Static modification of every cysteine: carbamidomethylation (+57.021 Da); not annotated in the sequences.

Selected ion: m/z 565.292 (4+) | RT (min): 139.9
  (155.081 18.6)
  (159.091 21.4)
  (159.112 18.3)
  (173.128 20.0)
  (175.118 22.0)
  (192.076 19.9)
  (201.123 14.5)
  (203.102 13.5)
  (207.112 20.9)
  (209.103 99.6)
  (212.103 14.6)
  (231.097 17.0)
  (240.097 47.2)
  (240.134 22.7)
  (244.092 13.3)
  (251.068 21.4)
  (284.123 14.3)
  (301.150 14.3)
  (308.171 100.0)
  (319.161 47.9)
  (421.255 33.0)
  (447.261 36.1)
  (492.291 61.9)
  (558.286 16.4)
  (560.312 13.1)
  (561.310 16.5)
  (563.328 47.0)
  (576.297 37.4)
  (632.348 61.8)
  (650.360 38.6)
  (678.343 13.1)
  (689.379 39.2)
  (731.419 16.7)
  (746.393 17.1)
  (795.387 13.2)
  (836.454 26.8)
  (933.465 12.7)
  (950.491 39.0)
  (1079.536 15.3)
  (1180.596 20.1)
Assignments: y3 = 319.161, y5 = 576.297, y6 = 689.379, y7 = 836.454, y8 = 950.491, y9 = 1079.536, b2 = 209.103, b3 = 308.171, b4 = 421.255, b5 = 492.291, b6 = 563.328, b7 = 650.360, y3-H2O = 301.150, y5-H2O = 558.286, y8-NH3 = 933.465, y14-H2O++ = 795.387, b7-H2O = 632.348, b8-H2O = 731.419, TE-CO internal = 203.102, TE internal = 231.097, EN internal = 244.092
Putative peptide: AHVLAASVEQATENFLEKGDK at M+1
Confidence: 0.90
Alternative assignments: -
Mods: none
Calculated monoisotopic mass: 2256.1386 Da
Cleavages seen: 12 of 20

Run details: The origin of the sample is Homo sapiens. The sample: material: colon mucosa biopsy; clinical group: rheumatoid arthritis, gastrointestinal healthy; method: label-free LC-MS/MS, Q Exactive Plus, positive DDA. Proteins were subjected to digestion with trypsin. Tandem mass spectra were obtained by HCD.